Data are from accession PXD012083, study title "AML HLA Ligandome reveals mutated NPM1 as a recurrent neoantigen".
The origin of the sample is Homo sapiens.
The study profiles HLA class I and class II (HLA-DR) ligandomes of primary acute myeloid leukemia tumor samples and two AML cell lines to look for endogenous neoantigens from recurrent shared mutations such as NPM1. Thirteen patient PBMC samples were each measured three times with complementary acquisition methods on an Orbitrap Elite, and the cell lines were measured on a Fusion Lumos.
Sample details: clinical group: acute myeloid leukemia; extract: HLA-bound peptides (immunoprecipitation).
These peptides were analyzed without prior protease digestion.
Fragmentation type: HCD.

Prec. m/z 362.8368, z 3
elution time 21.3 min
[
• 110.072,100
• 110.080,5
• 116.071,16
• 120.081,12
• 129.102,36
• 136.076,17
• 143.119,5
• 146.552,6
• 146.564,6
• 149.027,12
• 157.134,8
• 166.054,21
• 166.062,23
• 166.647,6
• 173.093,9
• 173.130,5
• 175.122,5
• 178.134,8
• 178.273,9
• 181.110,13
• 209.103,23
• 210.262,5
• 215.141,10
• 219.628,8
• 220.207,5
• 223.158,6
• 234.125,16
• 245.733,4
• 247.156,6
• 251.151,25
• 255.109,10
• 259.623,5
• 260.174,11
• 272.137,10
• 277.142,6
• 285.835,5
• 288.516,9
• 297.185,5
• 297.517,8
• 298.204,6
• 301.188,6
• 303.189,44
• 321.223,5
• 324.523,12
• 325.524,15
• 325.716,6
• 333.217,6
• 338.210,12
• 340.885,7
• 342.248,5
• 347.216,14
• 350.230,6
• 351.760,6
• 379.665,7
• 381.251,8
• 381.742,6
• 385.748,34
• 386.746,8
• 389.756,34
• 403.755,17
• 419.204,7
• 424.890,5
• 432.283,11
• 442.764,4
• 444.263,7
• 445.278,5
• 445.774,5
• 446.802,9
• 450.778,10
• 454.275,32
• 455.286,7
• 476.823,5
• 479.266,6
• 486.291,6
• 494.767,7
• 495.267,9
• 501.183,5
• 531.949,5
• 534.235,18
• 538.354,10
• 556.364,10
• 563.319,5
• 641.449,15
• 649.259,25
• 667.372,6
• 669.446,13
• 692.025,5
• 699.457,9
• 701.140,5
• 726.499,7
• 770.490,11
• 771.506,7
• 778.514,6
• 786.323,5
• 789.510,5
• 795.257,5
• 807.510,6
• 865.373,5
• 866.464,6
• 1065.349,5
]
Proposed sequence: DRFDDHKGP, 99%
Modified residues: none | Error: -0.4 ppm | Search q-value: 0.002 | Protein: V-type proton ATPase subunit S1 (ATP6AP1, Q15904) | Protein positions: 454-462 | Taxon: Homo sapiens | Residues whose order the peaks leave open: D1-R2
Interpreted peaks: H immonium 110.072, y1 116.071, F immonium 120.081, y2 173.093, y4++ 219.628, b2-NH3 255.109, b2 272.137, y5++ 277.142, y3 301.188, b3 419.204, b4 534.235, b5 649.259, b6 786.323